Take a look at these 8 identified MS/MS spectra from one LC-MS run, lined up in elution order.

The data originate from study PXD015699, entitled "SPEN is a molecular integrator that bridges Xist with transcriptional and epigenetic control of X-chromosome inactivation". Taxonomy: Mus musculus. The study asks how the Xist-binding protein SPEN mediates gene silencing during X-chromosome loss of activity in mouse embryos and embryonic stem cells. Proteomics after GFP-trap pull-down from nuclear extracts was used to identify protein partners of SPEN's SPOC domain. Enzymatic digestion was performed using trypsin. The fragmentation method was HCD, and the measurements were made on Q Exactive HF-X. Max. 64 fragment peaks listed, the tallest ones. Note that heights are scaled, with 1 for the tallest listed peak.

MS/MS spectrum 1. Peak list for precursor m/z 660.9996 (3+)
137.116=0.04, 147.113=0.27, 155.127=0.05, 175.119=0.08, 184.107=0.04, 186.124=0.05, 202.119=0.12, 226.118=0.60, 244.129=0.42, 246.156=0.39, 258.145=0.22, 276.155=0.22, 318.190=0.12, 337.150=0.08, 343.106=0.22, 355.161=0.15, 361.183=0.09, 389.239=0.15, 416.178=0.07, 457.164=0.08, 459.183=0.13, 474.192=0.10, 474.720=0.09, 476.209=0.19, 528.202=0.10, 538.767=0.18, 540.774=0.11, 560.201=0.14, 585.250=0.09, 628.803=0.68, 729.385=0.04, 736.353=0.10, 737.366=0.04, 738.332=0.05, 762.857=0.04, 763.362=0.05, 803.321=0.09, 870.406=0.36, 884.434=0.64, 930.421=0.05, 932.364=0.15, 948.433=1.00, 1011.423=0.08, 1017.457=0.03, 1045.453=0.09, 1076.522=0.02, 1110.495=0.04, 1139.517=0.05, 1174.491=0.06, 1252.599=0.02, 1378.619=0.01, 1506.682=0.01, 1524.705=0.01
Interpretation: LKSQSGQIKEEDFEQSK 0.90
Fragment matches:
- y1+, 147.113
- y8+, 1011.423
- y9+, 1139.517
- y10+, 1252.599
- y13+, 1524.705
- y13++, 762.857
- y15++, 870.406
- b7+, 729.385
- y13-H2O+, 1506.682
- b13-NH3++, 737.366
- y13++ iso1, 763.362

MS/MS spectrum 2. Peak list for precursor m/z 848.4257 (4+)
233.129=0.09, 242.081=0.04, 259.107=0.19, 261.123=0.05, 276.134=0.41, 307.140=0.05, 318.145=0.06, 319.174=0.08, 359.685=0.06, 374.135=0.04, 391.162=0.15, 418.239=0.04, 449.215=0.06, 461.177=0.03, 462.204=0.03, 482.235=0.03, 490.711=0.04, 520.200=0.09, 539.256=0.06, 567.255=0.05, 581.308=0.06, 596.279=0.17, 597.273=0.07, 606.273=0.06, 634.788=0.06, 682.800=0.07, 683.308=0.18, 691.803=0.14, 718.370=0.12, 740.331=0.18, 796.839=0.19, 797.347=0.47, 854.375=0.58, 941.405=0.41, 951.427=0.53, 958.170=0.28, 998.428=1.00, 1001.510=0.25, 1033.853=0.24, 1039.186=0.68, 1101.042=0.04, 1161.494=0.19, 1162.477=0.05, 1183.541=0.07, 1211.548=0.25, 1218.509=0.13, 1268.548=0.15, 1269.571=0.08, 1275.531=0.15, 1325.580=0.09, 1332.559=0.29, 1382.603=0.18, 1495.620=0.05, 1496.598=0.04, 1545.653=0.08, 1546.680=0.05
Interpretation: FQDELESGKRPKKPGQSFQEQVEHYRDK 0.90
Fragment matches:
- y3+, 418.239
- y4+, 581.308
- y5+, 718.370
- y5++, 359.685
- y18++, 1101.042
- y26+++, 1039.186
- b2+, 276.134
- b3+, 391.162
- b4+, 520.200
- b2-NH3+, 259.107
- b3-NH3+, 374.135

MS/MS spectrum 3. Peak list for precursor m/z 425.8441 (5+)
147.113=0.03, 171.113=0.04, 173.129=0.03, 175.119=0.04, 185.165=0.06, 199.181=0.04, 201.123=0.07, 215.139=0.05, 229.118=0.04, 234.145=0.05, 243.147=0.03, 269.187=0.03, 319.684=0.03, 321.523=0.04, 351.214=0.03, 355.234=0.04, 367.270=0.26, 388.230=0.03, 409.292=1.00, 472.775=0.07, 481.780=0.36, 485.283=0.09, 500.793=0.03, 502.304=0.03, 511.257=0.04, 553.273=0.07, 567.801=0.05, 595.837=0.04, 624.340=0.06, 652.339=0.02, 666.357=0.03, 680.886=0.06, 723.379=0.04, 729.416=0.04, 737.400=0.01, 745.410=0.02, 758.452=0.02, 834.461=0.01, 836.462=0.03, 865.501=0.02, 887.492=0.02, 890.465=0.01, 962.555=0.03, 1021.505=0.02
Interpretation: LSSHQLVAVLDPPRAGLHSK 0.99
Fragment matches:
- y1+, 147.113
- y2+, 234.145
- y8+, 865.501
- y9+, 962.555
- y9++, 481.780
- y9+++, 321.523
- y11++, 595.837
- y13++, 680.886
- b2+, 201.123
- b5+, 553.273
- b6+, 666.357
- b8+, 836.462
- y9-H2O++, 472.775
- a2+, 173.129
- internal-PPR, 351.214

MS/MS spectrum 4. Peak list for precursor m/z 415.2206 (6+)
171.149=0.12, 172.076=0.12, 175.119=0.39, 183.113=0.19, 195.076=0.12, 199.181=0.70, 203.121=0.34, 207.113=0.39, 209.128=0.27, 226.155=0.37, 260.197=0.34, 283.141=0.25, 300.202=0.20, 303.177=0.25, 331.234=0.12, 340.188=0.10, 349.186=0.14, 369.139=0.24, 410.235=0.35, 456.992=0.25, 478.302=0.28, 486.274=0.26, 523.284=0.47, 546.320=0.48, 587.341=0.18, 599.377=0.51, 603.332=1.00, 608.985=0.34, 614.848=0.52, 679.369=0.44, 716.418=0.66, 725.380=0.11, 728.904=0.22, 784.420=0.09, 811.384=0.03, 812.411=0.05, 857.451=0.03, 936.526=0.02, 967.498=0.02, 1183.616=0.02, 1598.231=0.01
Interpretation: KPGQSFQEQVEHYRDKLLQR 0.90
Fragment matches:
- y1+, 175.119
- y2+, 303.177
- y8++, 546.320
- y9++, 614.848
- y9+++, 410.235
- y10++, 679.369
- y11++, 728.904
- y11+++, 486.274
- y13++, 857.451
- b2+, 226.155
- y12-NH3++, 784.420
- b2-NH3+, 209.128
- internal-PGQ, 283.141

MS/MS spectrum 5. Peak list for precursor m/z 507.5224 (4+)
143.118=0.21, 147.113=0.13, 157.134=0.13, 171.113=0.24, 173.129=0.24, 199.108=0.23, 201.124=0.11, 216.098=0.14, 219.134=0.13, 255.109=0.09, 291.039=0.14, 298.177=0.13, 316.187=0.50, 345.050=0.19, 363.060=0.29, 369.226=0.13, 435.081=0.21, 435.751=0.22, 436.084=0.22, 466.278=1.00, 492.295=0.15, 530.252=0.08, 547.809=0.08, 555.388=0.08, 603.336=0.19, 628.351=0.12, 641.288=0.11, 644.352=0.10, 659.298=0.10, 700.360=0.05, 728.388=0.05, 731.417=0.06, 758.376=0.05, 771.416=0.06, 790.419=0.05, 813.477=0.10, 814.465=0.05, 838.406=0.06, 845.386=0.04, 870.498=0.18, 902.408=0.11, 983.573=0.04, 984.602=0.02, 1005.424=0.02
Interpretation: LASQGDSIGSQLGPIHPPPR 0.90
Fragment matches:
- y3+, 369.226
- y4+, 466.278
- y5+, 603.336
- y7+, 813.477
- y8+, 870.498
- y8++, 435.751
- y9+, 983.573
- y9++, 492.295
- y12++, 628.351
- b7+, 659.298
- y10-NH3++, 547.809
- b7-H2O+, 641.288
- a2+, 157.134

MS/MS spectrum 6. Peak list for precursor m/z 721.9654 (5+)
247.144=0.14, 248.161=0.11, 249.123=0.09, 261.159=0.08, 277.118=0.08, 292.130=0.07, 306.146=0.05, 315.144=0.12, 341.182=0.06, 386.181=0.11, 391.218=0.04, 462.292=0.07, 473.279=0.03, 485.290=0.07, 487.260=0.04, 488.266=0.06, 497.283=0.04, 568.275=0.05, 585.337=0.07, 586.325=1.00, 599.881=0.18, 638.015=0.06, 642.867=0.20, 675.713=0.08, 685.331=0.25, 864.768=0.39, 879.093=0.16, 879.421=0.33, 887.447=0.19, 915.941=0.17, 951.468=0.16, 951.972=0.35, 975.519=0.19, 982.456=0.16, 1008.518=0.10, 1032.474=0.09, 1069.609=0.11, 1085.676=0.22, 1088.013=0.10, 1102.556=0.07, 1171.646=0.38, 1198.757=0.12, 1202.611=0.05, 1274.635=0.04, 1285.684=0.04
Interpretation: GAWAVSHPNPKEIEAQDSQEFLPVAGNRDTLTK 0.90
Fragment matches:
- y2+, 248.161
- y4+, 462.292
- y9+, 975.519
- y9++, 488.266
- y11+, 1171.646
- y11++, 586.325
- y11+++, 391.218
- y12++, 642.867
- b3+, 315.144
- b4+, 386.181
- b12+, 1274.635
- b17++, 915.941
- b20++, 1088.013
- y8-NH3+, 887.447
- precursor+++, 1202.611
- internal-EF-CO, 249.123
- internal-FL, 261.159
- internal-EF, 277.118

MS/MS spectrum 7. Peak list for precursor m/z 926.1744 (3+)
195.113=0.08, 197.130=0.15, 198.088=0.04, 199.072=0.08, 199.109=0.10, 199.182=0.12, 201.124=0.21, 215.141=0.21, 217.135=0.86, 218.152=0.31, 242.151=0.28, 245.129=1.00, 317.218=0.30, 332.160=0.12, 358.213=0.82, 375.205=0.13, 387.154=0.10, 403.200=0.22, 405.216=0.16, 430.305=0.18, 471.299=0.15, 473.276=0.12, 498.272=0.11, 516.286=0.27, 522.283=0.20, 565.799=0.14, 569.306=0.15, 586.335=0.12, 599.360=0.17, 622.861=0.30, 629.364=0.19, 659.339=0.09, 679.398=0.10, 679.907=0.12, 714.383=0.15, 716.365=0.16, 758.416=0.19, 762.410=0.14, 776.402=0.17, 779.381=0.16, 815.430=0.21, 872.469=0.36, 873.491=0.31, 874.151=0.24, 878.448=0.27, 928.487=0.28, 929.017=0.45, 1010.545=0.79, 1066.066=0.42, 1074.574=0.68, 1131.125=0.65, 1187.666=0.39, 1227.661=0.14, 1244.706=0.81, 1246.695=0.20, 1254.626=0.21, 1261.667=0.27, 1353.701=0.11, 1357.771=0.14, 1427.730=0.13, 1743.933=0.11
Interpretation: ASPFLLQYIQEEIPNYRNAVIVAK 0.90
Fragment matches:
- y2+, 218.152
- y3+, 317.218
- y4+, 430.305
- y11+, 1244.706
- y11++, 622.861
- y12+, 1357.771
- y12++, 679.398
- y15+, 1743.933
- y15++, 872.469
- y16++, 929.017
- y17++, 1010.545
- y18++, 1074.574
- y19++, 1131.125
- y20++, 1187.666
- b4+, 403.200
- b5+, 516.286
- b6+, 629.364
- y2-NH3+, 201.124
- y11-NH3+, 1227.661
- y18-NH3++, 1066.066
- b5-H2O+, 498.272
- a4+, 375.205
- internal-PF-CO, 217.135
- internal-LQ, 242.151
- internal-PF, 245.129
- internal-SPF, 332.160
- internal-PFL, 358.213
- internal-QEE, 387.154
- internal-LQY, 405.216
- internal-PFLL, 471.299

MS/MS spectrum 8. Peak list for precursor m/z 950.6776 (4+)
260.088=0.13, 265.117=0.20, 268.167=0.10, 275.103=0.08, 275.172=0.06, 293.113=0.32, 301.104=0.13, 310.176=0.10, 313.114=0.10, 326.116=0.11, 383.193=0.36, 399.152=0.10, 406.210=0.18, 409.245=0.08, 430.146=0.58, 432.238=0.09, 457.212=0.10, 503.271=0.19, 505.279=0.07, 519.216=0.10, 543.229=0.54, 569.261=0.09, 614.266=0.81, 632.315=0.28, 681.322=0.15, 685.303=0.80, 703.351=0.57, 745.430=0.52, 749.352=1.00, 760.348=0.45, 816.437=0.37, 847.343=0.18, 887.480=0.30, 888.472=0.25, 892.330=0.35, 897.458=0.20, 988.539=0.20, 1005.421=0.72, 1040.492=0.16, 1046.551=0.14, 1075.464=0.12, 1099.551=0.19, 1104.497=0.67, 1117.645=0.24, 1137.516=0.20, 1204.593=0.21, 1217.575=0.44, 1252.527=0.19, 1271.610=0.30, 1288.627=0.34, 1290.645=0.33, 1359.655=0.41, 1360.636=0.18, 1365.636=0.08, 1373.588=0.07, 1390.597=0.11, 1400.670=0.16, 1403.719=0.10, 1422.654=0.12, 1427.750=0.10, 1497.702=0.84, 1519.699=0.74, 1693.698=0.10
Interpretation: LAMEQEQMGKDESSEIEMTIPGLDWGMEEVMQK 0.90
Fragment matches:
- y2+, 275.172
- y3+, 406.210
- y4+, 505.279
- y9+, 1137.516
- y9++, 569.261
- y10+, 1252.527
- y11+, 1365.636
- y12+, 1422.654
- y13+, 1519.699
- y13++, 760.348
- b12+, 1390.597
- b15+, 1693.698
- b15++, 847.343
- b12-NH3+, 1373.588
- b19-H2O++, 1075.464